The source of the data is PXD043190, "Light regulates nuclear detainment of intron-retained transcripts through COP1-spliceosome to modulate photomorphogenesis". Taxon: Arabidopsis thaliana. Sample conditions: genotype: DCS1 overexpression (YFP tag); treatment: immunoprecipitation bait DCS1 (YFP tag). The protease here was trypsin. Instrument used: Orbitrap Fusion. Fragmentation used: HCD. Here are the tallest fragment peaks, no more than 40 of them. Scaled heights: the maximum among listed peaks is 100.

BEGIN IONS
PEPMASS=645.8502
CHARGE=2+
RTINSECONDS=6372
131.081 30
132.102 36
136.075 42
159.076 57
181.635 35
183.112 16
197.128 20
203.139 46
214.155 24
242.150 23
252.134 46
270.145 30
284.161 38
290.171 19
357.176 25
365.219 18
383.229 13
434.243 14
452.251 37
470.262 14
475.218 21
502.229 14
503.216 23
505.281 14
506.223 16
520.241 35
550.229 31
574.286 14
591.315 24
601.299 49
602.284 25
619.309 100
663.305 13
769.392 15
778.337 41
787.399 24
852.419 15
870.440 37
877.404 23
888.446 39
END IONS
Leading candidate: QLDYVPATISAL [99%]
Mods: none; Elemental formula: C59H95N13O19; Mass error: -0.7 ppm; Backbone bonds with an ion: 9 of 11
Peaks accounted for:
  132.10 y1
  203.14 y2
  290.17 y3
  242.15 b2
  357.18 b3
  520.24 b4
  619.31 b5
  787.40 b7
  888.45 b8
  502.23 b4-H2O
  503.22 b4-NH3
  601.30 b5-H2O
  602.28 b5-NH3
  769.39 b7-H2O
  870.44 b8-H2O
  214.16 a2
  591.32 a5
  131.08 internal-SA-CO
  159.08 internal-SA
  197.13 internal-VP
  252.13 internal-PAT-H2O
  270.15 internal-PAT
  383.23 internal-PATI
  470.26 internal-PATIS
  475.22 internal-DYVP
  136.08 imm. Y